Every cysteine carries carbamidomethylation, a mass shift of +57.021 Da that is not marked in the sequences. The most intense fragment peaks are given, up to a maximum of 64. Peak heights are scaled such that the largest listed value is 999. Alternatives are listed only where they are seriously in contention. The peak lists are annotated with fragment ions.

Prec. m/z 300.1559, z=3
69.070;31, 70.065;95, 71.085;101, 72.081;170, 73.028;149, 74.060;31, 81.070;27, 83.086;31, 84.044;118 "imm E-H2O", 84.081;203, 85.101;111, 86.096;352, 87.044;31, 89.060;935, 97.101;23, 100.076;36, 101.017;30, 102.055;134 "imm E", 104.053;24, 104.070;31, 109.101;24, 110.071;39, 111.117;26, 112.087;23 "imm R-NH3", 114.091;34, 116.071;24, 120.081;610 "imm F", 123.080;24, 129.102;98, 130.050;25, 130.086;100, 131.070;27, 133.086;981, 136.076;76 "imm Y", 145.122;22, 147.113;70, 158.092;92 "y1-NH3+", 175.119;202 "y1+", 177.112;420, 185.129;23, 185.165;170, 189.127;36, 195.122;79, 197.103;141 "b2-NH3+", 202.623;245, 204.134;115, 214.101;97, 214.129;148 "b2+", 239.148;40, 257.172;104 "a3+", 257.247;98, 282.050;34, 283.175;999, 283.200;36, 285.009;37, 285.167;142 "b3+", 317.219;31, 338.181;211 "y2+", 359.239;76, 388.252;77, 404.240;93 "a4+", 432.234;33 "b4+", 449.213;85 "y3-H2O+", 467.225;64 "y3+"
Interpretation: GRAFEYR
Estimated probability: 0.95
Error: +0.2 ppm | Explained intensity: 26% | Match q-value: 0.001 | Protein match: Probable transcriptional regulatory protein HP_0162 (HP_0162, O24970) | Protein positions: 2-8 | Precursor neutral mass: 897.446 Da | Residues the ladder does not order: G1-R2

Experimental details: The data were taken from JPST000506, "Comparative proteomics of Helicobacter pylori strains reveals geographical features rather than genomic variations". Conditions of this sample: organism: Helicobacter pylori. Digestion protease: trypsin.